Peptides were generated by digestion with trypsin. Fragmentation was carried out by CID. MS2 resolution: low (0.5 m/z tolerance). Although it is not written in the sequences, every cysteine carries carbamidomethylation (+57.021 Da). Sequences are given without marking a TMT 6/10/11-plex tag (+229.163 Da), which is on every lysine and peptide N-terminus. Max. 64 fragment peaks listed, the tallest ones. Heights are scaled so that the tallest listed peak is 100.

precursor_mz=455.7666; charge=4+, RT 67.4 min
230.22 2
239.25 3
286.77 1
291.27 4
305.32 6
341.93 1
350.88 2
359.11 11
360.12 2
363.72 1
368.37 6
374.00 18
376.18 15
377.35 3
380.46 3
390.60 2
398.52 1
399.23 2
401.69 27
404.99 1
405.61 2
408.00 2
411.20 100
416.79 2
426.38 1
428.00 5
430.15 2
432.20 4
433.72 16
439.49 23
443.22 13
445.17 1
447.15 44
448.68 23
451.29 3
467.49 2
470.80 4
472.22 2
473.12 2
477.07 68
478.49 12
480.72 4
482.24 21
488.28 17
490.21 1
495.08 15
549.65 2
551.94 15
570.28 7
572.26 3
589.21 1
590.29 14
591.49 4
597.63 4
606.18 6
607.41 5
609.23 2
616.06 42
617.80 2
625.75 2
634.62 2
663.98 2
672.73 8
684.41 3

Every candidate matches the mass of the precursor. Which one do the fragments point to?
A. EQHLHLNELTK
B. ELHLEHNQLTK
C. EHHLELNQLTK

Option B: ELHLEHNQLTK.

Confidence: secure, 99%
What each peak is:
376.18  y1
477.07  y2
590.29  y3
416.79  y5²⁺
359.11  b1
495.08  b6²⁺
551.94  b7²⁺
616.06  b8²⁺
411.20  b8³⁺
672.73  b9²⁺
448.68  b9³⁺
572.26  y3-H2O
360.12  b1 13C
377.35  y1 13C